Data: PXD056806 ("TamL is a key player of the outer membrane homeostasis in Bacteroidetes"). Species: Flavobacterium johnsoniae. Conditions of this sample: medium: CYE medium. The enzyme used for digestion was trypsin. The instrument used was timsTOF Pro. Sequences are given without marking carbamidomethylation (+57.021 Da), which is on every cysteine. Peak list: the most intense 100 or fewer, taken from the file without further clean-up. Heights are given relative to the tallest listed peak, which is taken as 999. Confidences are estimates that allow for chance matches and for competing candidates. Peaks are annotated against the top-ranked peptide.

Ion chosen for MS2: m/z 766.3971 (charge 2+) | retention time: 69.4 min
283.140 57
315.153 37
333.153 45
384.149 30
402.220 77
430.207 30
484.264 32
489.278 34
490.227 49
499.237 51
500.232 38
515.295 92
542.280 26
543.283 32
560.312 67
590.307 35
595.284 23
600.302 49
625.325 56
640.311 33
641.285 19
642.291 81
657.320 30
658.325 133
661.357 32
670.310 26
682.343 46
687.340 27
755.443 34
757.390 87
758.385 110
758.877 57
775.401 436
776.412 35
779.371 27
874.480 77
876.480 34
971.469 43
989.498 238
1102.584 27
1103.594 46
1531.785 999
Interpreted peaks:
- p+, 1531.79
- y8+, 775.40
- y10+, 989.50
- b6+, 658.33
- y8-NH3+, 758.39
- a5+, 515.30
- b7+, 757.39
- y9+, 874.48
- y5+, 560.31
- b3+, 283.14
- y12++, 625.33
- internal-NFLD, 490.23
- y13++, 682.34
- internal-ANF, 333.15
- y10-H2O+, 971.47
- y4+, 489.28
- b6-H2O+, 640.31
- b5+, 543.28
- y6+, 661.36
- b4+, 430.21
- y11+, 1102.58
- b6-NH3+, 641.29
Candidate: PANFLDVGGTADAKR, high
Modifications: none; Molecular formula: C66H106N20O22; Calculated mass: 1530.7791 Da; Precursor mass error: +0.4 ppm; Cleavages seen: 9 of 14; Species: Flavobacterium johnsoniae; Termini: one end was not made by the enzyme; Order not shown by the fragments: P1-A2, D12-R15